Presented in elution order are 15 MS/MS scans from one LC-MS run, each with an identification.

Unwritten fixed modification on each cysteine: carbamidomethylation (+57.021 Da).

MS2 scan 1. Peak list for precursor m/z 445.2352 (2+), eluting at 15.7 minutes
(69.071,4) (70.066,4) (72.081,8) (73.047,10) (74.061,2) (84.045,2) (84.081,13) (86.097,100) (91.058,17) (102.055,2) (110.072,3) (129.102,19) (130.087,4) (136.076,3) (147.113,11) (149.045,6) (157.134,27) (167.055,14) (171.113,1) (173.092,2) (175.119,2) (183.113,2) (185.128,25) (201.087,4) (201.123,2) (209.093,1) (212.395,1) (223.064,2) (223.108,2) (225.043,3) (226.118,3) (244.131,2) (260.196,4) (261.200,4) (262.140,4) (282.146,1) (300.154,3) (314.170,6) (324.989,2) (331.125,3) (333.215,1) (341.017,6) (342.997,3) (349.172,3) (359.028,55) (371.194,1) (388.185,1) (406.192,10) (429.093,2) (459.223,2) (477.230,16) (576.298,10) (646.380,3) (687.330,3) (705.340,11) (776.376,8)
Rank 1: IAEVAGSDK, probability 99%
Precursor mass error: +0.7 ppm
Observed mass: 888.456 Da
Identified fragments:
147.113 y1
262.140 y2
349.172 y3
406.192 y4
477.230 y5
576.298 y6
705.340 y7
776.376 y8
185.128 b2
314.170 b3
129.102 y1-H2O
130.087 y1-NH3
244.131 y2-H2O
388.185 y4-H2O
459.223 y5-H2O
687.330 y7-H2O
157.134 a2
171.113 int VA
173.092 int AE-CO
201.087 int AE
282.146 int AEV-H2O
300.154 int AEV
331.125 int AGSD
371.194 int AEVA
72.081 V immonium
84.045 E-H2O immonium
84.081 K-NH3 immonium
86.097 L/I immonium
102.055 E immonium

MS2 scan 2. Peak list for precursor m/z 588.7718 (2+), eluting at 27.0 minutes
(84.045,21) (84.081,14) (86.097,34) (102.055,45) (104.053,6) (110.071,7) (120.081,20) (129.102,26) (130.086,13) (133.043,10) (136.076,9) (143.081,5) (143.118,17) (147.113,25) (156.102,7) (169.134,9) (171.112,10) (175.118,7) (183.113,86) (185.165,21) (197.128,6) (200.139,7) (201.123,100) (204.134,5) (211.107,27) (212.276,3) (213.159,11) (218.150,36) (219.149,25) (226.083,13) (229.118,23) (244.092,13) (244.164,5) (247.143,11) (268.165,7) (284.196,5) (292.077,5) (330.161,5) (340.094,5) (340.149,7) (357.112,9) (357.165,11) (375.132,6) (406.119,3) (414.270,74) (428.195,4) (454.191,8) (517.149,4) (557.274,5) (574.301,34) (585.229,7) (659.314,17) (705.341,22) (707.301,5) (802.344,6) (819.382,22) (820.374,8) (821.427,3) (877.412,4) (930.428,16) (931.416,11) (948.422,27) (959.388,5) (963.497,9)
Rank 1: EVENMCPVAK, probability 99%
Precursor mass error: -2.1 ppm
Observed mass: 1175.529 Da
Identified fragments:
147.113 y1
218.150 y2
414.270 y4
574.301 y5
705.341 y6
819.382 y7
948.422 y8
229.118 b2
959.388 b8
129.102 y1-H2O
130.086 y1-NH3
200.139 y2-H2O
557.274 y5-NH3
211.107 b2-H2O
340.149 b3-H2O
454.191 b4-H2O
585.229 b5-H2O
102.055 a1
201.123 a2
143.118 int VA-CO
169.134 int PV-CO
171.112 int VA
197.128 int PV
226.083 int EN-H2O
244.092 int EN
268.165 int PVA
292.077 int MC
375.132 int ENM
406.119 int NMC
428.195 int CPVA
84.045 E-H2O immonium
84.081 K-NH3 immonium
104.053 M immonium
133.043 C(cam) immonium

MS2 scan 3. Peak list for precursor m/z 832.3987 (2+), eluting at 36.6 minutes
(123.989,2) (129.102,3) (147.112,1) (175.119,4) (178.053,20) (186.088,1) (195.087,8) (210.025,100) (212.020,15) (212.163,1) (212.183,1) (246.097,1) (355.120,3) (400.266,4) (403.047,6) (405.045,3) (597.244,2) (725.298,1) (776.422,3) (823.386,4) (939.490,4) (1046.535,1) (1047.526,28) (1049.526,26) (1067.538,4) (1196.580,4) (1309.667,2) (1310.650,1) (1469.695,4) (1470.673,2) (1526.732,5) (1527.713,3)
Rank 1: HGCLEQYSSATGVVR, probability 99%
Precursor mass error: +2.7 ppm
Observed mass: 1662.783 Da
Identified fragments:
175.119 y1
776.422 y8
939.490 y9
1067.538 y10
1196.580 y11
1309.667 y12
1469.695 y13
1526.732 y14
195.087 b2
355.120 b3
597.244 b5
725.298 b6
1049.526 y10-H2O
823.386 p-H2O++

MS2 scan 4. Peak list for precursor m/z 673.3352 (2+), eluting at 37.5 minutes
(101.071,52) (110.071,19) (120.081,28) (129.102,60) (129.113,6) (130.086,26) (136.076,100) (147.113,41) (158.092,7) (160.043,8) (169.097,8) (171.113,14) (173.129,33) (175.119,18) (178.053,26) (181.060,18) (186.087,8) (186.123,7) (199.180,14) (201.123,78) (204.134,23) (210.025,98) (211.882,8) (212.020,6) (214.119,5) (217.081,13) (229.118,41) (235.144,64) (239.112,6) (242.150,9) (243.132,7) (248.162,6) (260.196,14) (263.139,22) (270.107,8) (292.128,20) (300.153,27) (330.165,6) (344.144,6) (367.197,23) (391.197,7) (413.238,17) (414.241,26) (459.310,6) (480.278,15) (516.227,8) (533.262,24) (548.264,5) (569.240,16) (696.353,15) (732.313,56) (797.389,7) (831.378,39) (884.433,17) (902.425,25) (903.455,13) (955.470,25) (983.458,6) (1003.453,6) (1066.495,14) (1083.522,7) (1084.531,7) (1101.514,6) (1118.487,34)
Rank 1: VYQASTSELYGK, probability 99%
Precursor mass error: -0.2 ppm
Observed mass: 1344.656 Da
Identified fragments:
147.113 y1
204.134 y2
367.197 y3
480.278 y4
696.353 y6
884.433 y8
955.470 y9
1083.522 y10
263.139 b2
391.197 b3
129.102 y1-H2O
130.086 y1-NH3
186.123 y2-H2O
1066.495 y10-NH3
533.262 y10-H2O++
235.144 a2
330.165 int SEL
101.071 Q immonium
136.076 Y immonium
1084.531 y10 M+1

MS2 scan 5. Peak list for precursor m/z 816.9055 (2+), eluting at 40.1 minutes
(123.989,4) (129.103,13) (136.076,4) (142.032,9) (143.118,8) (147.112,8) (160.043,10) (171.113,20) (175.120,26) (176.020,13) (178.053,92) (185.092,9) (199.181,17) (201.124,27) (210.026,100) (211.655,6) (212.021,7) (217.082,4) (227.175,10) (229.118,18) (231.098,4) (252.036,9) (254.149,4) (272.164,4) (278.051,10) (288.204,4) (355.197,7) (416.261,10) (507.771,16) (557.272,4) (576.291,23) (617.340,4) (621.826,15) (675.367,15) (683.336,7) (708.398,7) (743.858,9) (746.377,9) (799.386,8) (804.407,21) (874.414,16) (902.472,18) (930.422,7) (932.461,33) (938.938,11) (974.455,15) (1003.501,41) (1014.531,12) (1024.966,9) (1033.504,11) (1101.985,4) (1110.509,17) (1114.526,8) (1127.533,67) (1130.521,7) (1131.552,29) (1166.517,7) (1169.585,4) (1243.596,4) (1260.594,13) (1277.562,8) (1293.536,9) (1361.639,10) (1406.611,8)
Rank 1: LLEDEMGVEEANKR, probability 90%
Precursor mass error: +8.5 ppm
Observed mass: 1631.796 Da
Identified fragments:
175.120 y1
617.340 y5
746.377 y6
902.472 y8
1033.504 y9
1277.562 y11
1406.611 y12
227.175 b2
199.181 a2

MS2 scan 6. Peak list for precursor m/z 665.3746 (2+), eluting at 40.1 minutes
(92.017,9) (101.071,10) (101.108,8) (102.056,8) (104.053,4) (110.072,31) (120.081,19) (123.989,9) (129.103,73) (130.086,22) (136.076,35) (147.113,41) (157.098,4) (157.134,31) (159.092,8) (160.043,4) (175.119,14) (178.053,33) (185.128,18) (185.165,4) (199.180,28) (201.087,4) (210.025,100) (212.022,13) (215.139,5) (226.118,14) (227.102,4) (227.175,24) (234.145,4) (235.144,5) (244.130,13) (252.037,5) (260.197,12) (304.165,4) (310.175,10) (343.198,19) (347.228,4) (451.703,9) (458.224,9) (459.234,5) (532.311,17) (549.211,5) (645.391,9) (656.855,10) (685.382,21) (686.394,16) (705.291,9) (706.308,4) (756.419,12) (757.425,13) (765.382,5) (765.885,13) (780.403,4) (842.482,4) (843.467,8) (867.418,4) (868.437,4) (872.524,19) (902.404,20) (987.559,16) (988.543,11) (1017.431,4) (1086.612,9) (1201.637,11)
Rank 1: KDVDGGLIGGASLK, probability 99%
Precursor mass error: +3.5 ppm
Observed mass: 1328.735 Da
Identified fragments:
147.113 y1
260.197 y2
347.228 y3
532.311 y6
645.391 y7
872.524 y10
987.559 y11
1086.612 y12
1201.637 y13
244.130 b2
343.198 b3
458.224 b4
129.103 y1-H2O
130.086 y1-NH3
226.118 b2-H2O
227.102 b2-NH3
101.108 a1
656.855 p-NH3++

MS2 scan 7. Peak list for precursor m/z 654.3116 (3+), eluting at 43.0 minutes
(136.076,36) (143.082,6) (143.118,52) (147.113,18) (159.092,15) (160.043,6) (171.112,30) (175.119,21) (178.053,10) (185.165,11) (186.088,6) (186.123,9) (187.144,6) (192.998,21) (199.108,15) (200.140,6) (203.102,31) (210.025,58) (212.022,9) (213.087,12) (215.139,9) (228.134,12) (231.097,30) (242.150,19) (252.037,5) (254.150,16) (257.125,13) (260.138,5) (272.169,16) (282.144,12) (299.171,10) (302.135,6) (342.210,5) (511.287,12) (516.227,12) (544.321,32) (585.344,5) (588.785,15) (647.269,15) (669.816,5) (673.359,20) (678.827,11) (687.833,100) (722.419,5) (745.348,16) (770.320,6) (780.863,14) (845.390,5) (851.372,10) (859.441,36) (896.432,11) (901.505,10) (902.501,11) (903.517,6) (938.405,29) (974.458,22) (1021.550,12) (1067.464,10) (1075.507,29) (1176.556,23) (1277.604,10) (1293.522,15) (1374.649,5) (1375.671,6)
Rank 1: GLTEADPTTTDWEGSKPR, probability 99%
Precursor mass error: -2.3 ppm
Observed mass: 1959.913 Da
Identified fragments:
175.119 y1
272.169 y2
544.321 y5
673.359 y6
859.441 y7
974.458 y8
1075.507 y9
1176.556 y10
588.785 y10++
1277.604 y11
1374.649 y12
687.833 y12++
745.348 y13++
780.863 y14++
171.112 b2
845.390 b16++
678.827 y12-H2O++
254.150 b3-H2O
143.118 a2
187.144 int LT-CO
199.108 int PT
203.102 int TT
213.087 int DP
215.139 int LT
231.097 int TE
302.135 int TEA
516.227 int PTTTD
159.092 W immonium

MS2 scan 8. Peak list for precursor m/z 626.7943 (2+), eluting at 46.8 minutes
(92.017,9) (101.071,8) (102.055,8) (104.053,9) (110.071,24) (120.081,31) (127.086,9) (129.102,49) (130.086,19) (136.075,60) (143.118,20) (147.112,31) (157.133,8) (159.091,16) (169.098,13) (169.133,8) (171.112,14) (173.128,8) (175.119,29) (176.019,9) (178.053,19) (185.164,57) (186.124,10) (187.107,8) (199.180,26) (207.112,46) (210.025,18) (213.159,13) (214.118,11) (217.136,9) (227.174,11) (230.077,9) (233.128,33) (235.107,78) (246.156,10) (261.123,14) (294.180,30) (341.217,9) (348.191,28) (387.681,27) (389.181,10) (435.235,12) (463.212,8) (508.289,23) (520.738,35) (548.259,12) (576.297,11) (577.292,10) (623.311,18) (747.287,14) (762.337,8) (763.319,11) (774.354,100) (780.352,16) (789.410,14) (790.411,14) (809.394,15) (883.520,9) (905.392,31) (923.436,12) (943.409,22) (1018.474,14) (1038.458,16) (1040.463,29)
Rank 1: AYIMPEMQNR, probability 99%
Precursor mass error: +0.0 ppm
Observed mass: 1251.574 Da
Identified fragments:
175.119 y1
548.259 y4
774.354 y6
387.681 y6++
905.392 y7
1018.474 y8
235.107 b2
348.191 b3
207.112 a2
101.071 Q immonium
102.055 E immonium
104.053 M immonium
136.075 Y immonium

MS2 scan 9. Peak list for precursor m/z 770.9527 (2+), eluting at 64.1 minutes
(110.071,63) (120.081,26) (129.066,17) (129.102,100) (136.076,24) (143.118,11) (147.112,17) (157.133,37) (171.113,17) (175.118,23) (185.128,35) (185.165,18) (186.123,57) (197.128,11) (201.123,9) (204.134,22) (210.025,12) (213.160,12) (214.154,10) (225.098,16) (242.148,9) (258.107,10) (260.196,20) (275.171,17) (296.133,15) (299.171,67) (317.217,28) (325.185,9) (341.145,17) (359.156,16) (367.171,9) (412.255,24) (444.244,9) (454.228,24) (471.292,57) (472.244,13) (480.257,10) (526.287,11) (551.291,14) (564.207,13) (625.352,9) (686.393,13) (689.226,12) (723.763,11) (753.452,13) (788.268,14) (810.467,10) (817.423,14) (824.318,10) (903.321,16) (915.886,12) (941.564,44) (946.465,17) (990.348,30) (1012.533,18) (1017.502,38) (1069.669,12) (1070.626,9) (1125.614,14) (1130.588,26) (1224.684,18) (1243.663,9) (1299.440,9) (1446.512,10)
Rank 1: GAETLKPSIDLVGKI, probability 99%
Precursor mass error: +2.4 ppm
Observed mass: 1539.891 Da
Identified fragments:
260.196 y2
317.217 y3
941.564 y9
471.292 y9++
1069.669 y10
129.066 b2
258.107 b3
359.156 b4
472.244 b5
1012.533 b10
1125.614 b11
1224.684 b12
341.145 b4-H2O
454.228 b5-H2O
444.244 a5
526.287 int PSIDL
625.352 int PSIDLV

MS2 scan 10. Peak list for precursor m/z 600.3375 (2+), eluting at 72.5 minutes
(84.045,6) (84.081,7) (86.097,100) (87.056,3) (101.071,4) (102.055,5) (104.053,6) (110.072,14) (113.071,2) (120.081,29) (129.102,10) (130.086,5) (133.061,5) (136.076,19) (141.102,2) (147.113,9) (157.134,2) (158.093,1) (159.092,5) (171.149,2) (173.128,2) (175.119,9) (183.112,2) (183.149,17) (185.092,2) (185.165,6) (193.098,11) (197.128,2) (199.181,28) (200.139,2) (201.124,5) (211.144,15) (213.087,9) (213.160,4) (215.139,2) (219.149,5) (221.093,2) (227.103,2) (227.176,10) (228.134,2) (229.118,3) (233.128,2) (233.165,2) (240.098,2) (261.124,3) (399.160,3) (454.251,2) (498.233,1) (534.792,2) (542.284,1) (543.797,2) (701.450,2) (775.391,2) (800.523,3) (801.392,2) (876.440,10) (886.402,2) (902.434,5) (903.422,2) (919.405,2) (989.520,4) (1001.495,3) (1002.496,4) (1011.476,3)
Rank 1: LPLTEWEALK, probability 99%
Precursor mass error: +0.6 ppm
Observed mass: 1198.660 Da
Identified fragments:
147.113 y1
775.391 y6
876.440 y7
989.520 y8
543.797 y9++
211.144 b2
129.102 y1-H2O
130.086 y1-NH3
534.792 y9-H2O++
183.149 a2
84.045 E-H2O immonium
84.081 K-NH3 immonium
86.097 L/I immonium
102.055 E immonium
159.092 W immonium

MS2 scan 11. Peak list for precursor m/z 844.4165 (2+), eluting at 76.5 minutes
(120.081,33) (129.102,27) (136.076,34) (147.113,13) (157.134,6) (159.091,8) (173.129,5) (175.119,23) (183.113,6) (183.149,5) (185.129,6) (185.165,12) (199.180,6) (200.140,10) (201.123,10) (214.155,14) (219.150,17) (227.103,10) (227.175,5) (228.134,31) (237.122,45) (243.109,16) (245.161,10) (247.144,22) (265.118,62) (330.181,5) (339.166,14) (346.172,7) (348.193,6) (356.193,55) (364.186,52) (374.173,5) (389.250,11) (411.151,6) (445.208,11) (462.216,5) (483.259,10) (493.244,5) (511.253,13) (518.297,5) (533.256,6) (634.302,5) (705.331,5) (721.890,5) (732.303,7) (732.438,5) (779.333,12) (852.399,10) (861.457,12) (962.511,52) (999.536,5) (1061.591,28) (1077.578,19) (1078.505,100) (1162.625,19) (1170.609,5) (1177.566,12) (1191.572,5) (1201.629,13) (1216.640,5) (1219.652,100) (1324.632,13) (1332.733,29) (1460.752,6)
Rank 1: TYVFVPEFATADEAK, probability 99%
Precursor mass error: +2.6 ppm
Observed mass: 1686.818 Da
Identified fragments:
147.113 y1
462.216 y4
533.256 y5
634.302 y6
705.331 y7
852.399 y8
1078.505 y10
1177.566 y11
1324.632 y12
265.118 b2
364.186 b3
511.253 b4
129.102 y1-H2O
200.140 y2-H2O
201.123 y2-NH3
346.172 b3-H2O
493.244 b4-H2O
237.122 a2
483.259 a4
374.173 int PEF
445.208 int PEFA
120.081 F immonium
136.076 Y immonium

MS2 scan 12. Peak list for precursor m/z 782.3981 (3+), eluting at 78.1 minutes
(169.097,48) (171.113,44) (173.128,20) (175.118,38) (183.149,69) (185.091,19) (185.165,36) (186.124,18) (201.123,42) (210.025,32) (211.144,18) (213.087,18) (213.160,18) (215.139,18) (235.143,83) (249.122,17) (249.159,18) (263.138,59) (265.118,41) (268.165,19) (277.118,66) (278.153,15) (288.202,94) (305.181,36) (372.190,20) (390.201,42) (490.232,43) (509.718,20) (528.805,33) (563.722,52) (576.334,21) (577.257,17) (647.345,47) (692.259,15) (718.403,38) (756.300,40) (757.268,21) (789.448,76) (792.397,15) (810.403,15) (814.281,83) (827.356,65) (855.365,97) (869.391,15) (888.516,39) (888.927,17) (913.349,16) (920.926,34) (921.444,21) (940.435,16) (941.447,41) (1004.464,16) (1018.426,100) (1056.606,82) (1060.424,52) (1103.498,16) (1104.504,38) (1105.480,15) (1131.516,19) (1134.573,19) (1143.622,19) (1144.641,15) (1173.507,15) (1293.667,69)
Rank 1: MGHVDSEVYLASPAVAAASAITGK, probability 90%
Precursor mass error: -0.4 ppm
Observed mass: 2344.172 Da
Identified fragments:
305.181 y3
576.334 y6
718.403 y8
789.448 y9
888.516 y10
1056.606 y12
528.805 y12++
1143.622 y13
756.300 b7
855.365 b8
1018.426 b9
509.718 b9++
1131.516 b10
186.124 y2-H2O
201.123 y4-NH3++
268.165 int PAV

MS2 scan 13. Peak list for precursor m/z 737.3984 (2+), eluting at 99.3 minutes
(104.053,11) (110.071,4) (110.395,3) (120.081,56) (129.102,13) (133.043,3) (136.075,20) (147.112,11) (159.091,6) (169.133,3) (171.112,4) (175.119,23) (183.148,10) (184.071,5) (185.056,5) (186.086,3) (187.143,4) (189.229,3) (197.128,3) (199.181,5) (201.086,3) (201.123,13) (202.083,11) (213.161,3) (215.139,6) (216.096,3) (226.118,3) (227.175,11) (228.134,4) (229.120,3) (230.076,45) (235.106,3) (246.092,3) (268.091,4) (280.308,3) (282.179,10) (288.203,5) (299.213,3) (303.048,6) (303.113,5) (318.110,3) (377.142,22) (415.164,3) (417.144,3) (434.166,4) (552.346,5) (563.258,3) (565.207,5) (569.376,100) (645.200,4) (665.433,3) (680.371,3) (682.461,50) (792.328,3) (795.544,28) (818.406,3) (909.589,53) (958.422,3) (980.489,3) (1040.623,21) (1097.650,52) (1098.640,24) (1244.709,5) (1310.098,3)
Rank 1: NDFGMNIIPALLR, probability 99%
Precursor mass error: +0.9 ppm
Observed mass: 1472.782 Da
Identified fragments:
175.119 y1
288.203 y2
569.376 y5
682.461 y6
795.544 y7
909.589 y8
1040.623 y9
1097.650 y10
1244.709 y11
680.371 y12++
230.076 b2
377.142 b3
434.166 b4
565.207 b5
792.328 b7
552.346 y5-NH3
665.433 y6-NH3
417.144 b4-NH3
202.083 a2
199.181 int II-CO
227.175 int II
228.134 int NI
246.092 int MN
282.179 int IPA
303.113 int GMN
104.053 M immonium
120.081 F immonium

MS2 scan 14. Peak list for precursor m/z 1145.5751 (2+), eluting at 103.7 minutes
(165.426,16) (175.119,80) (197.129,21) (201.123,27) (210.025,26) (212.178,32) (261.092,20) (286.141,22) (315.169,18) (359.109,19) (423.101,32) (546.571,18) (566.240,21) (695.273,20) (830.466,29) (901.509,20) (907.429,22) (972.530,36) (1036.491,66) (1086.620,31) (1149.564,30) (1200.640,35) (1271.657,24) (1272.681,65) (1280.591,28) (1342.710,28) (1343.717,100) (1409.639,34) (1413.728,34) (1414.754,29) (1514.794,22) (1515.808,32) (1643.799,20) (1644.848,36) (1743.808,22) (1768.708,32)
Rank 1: GIDMEVMTAAADLAAGSDAVILR, probability 90%
Precursor mass error: +0.5 ppm
Observed mass: 2289.136 Da
Identified fragments:
175.119 y1
830.466 y8
901.509 y9
972.530 y10
1200.640 y12
1271.657 y13
1342.710 y14
1413.728 y15
1514.794 y16
286.141 b3
1515.808 y16 M+1
Probably co-isolated: CDM(+15.99)VDDEEMLELVEMEMR (2+, m/z 1145.46): y5 695.273, y7 907.429, y10 1280.591, y11 1409.639

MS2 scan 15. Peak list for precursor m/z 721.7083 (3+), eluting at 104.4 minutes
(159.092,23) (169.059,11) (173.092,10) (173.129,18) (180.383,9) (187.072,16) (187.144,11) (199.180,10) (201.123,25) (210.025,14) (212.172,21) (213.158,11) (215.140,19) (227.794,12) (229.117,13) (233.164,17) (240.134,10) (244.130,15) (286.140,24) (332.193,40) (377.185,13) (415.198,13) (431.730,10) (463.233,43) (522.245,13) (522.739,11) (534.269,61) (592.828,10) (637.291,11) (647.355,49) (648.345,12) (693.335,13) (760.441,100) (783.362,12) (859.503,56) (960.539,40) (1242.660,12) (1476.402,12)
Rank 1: EGVFAGGDAVTGAATVILAMGAGK, probability 90%
Precursor mass error: -0.5 ppm
Observed mass: 2162.103 Da
Identified fragments:
332.193 y4
463.233 y5
534.269 y6
647.355 y7
760.441 y8
859.503 y9
960.539 y10
187.072 b2
286.140 b3
169.059 b2-H2O
415.198 b4-H2O
173.092 int AT
173.129 int VT-CO
201.123 int VT
213.158 int VI
244.130 int AAT

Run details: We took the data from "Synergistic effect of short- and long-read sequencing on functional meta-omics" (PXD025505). Proteins co-extracted from frozen feces (Qiagen AllPrep, APP buffer precipitation); 1 µg run into one SDS gel band, in-gel reduction, alkylation and trypsin digestion; nanoLC-MS/MS with a 120 min gradient on a Q Exactive HF, data-dependent top-10. Sample details: organism: human gut metagenome; material: feces; clinical group: healthy; extract: protein fraction from sequential DNA/RNA/protein extraction, in-gel tryptic digest. The peptides result from digestion with trypsin. The peptides were measured on Q Exactive HF.